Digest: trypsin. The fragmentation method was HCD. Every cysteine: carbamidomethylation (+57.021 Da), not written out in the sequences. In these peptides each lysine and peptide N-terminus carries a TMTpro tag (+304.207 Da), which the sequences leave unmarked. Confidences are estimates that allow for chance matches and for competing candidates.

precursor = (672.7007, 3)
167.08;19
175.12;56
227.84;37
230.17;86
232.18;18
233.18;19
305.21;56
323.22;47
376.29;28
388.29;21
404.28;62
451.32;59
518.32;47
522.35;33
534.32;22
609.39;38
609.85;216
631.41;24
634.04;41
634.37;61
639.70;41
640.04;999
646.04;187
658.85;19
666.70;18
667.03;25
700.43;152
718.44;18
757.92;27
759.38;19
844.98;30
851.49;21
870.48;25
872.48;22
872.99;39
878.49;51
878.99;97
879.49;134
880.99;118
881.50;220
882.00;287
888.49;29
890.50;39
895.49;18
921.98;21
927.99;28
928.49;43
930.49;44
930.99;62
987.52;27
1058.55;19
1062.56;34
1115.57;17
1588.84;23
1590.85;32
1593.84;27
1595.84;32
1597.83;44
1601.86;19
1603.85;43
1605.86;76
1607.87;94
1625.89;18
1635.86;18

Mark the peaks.
cleaved tag 305.21 | a1 376.29 | b1 404.28 | y1 451.32 | b2 518.32 | y2 522.35 | b7-H3PO4^2 534.32 | y3 609.39 | y8^2 609.85 | b3 631.41 | precursor-H3PO4^3 640.04 | precursor-H2O^3 666.70 | precursor-NH3^3 667.03 | b4-H3PO4 700.43 | y11-H3PO4^2 757.92 | y5 851.49

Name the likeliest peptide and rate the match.
1) VNLS(+79.97)PNRNQSAK (99%)

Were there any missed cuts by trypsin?
It contains 1, located after R7.

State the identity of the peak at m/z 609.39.
For m/z 609.39, the assignment is y3: the last 3 residues (SAK), charge 1+.